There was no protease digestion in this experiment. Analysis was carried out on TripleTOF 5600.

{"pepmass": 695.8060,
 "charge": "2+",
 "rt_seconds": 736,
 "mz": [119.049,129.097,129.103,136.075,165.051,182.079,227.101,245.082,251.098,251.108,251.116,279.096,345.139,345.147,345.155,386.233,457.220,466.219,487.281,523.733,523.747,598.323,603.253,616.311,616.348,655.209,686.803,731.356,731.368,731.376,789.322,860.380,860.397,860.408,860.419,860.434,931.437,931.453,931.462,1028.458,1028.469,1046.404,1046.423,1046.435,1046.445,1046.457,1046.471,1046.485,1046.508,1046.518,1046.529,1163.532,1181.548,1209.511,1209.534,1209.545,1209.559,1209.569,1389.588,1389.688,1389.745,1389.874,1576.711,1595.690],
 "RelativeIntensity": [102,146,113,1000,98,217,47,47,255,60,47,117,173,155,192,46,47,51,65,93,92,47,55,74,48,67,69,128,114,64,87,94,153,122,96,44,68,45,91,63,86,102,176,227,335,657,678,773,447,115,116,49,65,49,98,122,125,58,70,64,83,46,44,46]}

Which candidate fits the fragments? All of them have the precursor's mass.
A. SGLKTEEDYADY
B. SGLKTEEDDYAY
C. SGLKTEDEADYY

SGLKTEDEADYY, labeled C. b and y ion matches: 6 for A, 6 for B and 12 for C.

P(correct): 0.99
Fragment assignments: imm Y 136.075, y1 182.079, y2 345.147, b4 386.233, b9-H2O(2+) 457.220, b9(2+) 466.219, b5 487.281, b10(2+) 523.733, b6-H2O 598.323, b6 616.348, precursor-H2O(2+) 686.803, b7 731.356, b8 860.397, b9 931.437, b10-H2O 1028.458, b10 1046.457, b11 1209.534